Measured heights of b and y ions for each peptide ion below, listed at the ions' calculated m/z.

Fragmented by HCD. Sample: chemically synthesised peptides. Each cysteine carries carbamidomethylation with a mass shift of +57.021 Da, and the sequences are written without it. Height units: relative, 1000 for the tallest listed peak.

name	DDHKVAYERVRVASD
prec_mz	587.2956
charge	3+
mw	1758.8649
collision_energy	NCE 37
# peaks
[134.045,151] = y1
[221.077,60] = y2
[368.120,128] = b3
[401.730,49] = y7++
[496.215,57] = b4
[547.783,45] = y9++
[583.302,255] = y10++
[595.283,58] = b5
[632.836,770] = y11++
[696.883,1000] = y12++
[765.413,53] = y13++

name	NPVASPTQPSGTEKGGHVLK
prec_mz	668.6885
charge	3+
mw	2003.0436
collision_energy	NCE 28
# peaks
[147.113,27] = y1
[212.103,176] = b2
[260.197,49] = y2
[311.171,336] = b3
[359.265,14] = y3
[369.735,6] = y7++
[382.208,182] = b4
[469.241,82] = b5
[484.780,6] = y9++
[496.324,4] = y4
[513.291,25] = y10++
[553.346,5] = y5
[605.333,194] = y12++
[610.367,26] = y6
[669.362,215] = y13++
[719.886,59] = y14++
[738.462,28] = y7
[768.412,1000] = y15++
[795.400,15] = b8
[811.928,749] = y16++
[823.400,13] = b17++
[847.447,849] = y17++
[867.505,17] = y8
[896.981,199] = y18++
[945.508,5] = y19++
[968.552,6] = y9
[1025.574,28] = y10
[1112.606,20] = y11
[1209.659,247] = y12

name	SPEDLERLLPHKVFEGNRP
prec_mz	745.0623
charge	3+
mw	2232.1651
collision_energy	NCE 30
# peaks
[116.071,194] = y1
[414.198,91] = b7++
[443.236,183] = y4
[470.740,127] = b8++
[473.759,239] = y8++
[542.288,103] = y9++
[572.279,164] = y5
[590.815,460] = y10++
[644.338,188] = b11++
[708.386,1000] = b12++
[719.347,643] = y6
[757.920,509] = b13++
[818.416,868] = y7
[940.473,153] = b8
[946.510,316] = y8
[1025.047,245] = y17++
[1053.557,710] = b9
[1180.622,162] = y10

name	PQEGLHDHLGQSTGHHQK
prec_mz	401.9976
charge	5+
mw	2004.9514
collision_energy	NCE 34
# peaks
[147.113,276] = y1
[206.619,313] = y3++
[226.119,666] = b2
[275.171,198] = y2
[303.659,184] = y5++
[305.475,130] = b8+++
[331.666,64] = b6++
[343.170,44] = b9+++
[354.183,200] = y6++
[355.161,321] = b3
[389.180,311] = b7++
[397.699,366] = y7++
[404.863,109] = b11+++
[412.183,308] = b4
[412.230,660] = y3
[457.709,1000] = b8++
[461.728,40] = y8++
[490.239,377] = y9++
[494.571,132] = y13+++
[514.251,187] = b9++
[525.267,194] = b5
[532.250,186] = b15+++
[532.266,186] = y14+++
[542.762,219] = b10++
[546.781,66] = y10++
[549.289,173] = y4
[551.273,188] = y15+++
[606.311,371] = y5
[606.791,118] = b11++
[707.358,227] = y6
[777.353,609] = b7
[794.390,363] = y7
[914.411,61] = b8
[979.470,55] = y9